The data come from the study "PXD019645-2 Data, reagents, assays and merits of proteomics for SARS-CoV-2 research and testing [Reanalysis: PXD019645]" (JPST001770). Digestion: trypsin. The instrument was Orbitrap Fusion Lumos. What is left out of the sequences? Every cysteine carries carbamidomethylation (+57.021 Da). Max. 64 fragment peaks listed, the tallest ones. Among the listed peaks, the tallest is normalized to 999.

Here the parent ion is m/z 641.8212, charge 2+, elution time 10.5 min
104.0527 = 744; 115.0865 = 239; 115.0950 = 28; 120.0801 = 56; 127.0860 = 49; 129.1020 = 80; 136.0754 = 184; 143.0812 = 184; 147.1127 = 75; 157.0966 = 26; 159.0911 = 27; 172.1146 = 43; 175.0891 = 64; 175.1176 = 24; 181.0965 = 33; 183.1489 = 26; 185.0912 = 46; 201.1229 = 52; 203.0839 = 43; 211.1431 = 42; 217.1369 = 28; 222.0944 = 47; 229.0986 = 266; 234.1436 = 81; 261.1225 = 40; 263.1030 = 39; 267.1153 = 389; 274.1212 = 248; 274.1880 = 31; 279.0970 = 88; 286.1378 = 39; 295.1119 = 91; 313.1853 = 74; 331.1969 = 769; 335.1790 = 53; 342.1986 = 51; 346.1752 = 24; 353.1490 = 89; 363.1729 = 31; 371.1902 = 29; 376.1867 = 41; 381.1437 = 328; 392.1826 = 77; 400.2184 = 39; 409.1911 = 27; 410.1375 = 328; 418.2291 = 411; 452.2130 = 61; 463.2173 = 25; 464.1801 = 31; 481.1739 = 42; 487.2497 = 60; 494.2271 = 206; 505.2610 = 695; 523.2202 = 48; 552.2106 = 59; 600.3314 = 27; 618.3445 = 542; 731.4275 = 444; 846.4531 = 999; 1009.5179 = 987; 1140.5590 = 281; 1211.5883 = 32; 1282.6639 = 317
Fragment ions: 147.1127 [y1]; 234.1436 [y2]; 331.1969 [y3]; 418.2291 [y4]; 505.2610 [y5]; 618.3445 [y6]; 731.4275 [y7]; 846.4531 [y8]; 1009.5179 [y9]; 1140.5590 [y10]; 1211.5883 [y11]; 143.0812 [b2]; 274.1212 [b3]; 552.2106 [b5]; 129.1020 [y1-H2O]; 313.1853 [y3-H2O]; 400.2184 [y4-H2O]; 487.2497 [y5-H2O]; 600.3314 [y6-H2O]; 115.0865 [a2]; 157.0966 [int SP-CO]; 175.0891 [int AM-CO]; 185.0912 [int SP]; 201.1229 [int IS]; 203.0839 [int AM]; 267.1153 [int MY-CO]; 279.0970 [int YD]; 295.1119 [int MY]; 342.1986 [int DII]; 392.1826 [int YDI]; 410.1375 [int MYD]; 481.1739 [int AMYD]; 523.2202 [int MYDI]; 104.0527 [Imm-M]; 136.0754 [Imm-Y]
Proposed peptides: {"AAMYDIISSPSK": 0.99}
Modifications: none; Formula: C56H91N13O19S; Calculated mass: 1281.6275 Da; Measured neutral mass: 1281.628 Da; Order not shown by the fragments: none